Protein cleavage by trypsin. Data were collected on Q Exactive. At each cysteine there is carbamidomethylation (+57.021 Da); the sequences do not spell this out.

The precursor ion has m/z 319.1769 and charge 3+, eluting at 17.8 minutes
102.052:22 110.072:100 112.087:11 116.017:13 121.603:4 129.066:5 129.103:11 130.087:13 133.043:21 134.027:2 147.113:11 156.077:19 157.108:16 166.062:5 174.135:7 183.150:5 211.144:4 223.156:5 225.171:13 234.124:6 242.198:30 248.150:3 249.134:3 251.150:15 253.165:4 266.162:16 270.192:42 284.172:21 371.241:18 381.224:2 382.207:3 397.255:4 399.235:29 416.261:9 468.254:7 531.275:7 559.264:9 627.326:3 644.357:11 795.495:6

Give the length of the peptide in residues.
7 residues in total.

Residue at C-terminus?
Lysine, K.

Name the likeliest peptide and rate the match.
RLECLHK, very strong

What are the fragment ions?
147.113 (y1 +K), 284.172 (y2 +H), 397.255 (y3 +L), 270.192 (b2 +RL), 399.235 (b3 +E), 559.264 (b4 +C), 129.103 (y1-H2O), 130.087 (y1-NH3), 266.162 (y2-H2O), 253.165 (b2-NH3), 381.224 (b3-H2O), 382.207 (b3-NH3), 242.198 (a2), 371.241 (a3), 531.275 (a4), 223.156 (internal LH-CO), 251.150 (internal LH), 110.072 (immonium H), 112.087 (immonium R-NH3), 133.043 (immonium C(cam))

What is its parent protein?
Uncharacterized protein (TPHV1_40128, A0A0B7H068, Treponema phagedenis), residues 113 to 119 (not unique: other genes encoding it, 2).